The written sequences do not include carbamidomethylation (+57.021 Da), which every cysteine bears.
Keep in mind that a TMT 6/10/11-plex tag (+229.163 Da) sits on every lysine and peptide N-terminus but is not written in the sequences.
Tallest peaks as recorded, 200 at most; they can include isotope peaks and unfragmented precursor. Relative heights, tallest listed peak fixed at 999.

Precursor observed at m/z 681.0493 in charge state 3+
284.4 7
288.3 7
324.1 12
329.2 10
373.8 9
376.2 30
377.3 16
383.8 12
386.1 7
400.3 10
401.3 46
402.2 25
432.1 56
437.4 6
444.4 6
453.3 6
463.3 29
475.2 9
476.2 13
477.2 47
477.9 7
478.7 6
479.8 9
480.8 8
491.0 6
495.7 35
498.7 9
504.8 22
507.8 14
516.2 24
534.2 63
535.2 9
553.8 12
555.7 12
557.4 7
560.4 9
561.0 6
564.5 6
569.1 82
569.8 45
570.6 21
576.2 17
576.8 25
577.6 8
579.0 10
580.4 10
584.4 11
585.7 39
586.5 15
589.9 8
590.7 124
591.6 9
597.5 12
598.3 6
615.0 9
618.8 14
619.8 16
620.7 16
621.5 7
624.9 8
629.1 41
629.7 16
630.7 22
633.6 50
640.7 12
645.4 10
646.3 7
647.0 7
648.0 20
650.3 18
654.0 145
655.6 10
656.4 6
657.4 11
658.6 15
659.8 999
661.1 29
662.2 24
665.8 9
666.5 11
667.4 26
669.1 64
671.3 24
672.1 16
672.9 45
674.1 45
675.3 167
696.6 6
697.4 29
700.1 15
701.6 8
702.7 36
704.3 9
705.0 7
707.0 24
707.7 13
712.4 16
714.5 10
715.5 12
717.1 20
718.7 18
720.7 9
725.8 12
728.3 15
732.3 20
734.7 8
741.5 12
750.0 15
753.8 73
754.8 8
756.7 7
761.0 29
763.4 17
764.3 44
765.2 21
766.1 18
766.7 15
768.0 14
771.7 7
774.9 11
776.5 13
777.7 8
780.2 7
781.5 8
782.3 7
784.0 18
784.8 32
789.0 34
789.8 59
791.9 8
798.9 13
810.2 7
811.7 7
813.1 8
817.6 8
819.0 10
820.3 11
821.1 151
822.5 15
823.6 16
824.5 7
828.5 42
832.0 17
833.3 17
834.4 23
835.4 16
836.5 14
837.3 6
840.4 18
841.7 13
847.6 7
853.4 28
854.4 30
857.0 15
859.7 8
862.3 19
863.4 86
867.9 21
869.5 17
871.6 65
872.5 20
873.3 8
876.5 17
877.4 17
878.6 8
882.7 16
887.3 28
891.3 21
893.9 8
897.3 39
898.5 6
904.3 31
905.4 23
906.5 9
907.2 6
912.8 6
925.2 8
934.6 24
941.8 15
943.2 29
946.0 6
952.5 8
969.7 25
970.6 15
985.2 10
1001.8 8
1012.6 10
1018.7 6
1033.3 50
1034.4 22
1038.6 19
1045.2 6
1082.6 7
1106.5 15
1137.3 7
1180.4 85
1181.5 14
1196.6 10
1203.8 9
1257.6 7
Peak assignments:
y3+ 401.3
y4+ 516.2
y7+ 904.3
y9++ 585.7
b5+ 671.3
b7+ 871.6
b8++ 504.8
b9++ 569.1
b11++ 707.0
b13++ 821.1
b7-H2O+ 853.4
p-H2O+++ 675.3
b7+ isotope 872.5
Best hit: VAVATLSHEQM(+15.99)IDLLR, 99%
Modified residues: oxidation on M11 | Formula: C86[13C]4H154N23[15N]O27S | Theoretical neutral mass: 2040.1241 Da | Error: +1.0 ppm | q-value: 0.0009 | Neutral mass: 2040.126 Da

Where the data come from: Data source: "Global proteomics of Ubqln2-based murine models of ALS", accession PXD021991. Organisms in this study: Homo sapiens and Mus musculus. Recorded for this sample: material: hippocampus; tmt channels: Ubqln2 knockout and wild type littermates mixed; method: TMT10-plex SPS-MS3, Orbitrap Fusion; fraction: 1. Enzyme used for proteolysis: trypsin. How were the ions fragmented? By CID. Low-resolution MS/MS; allow 0.5 m/z on fragment masses.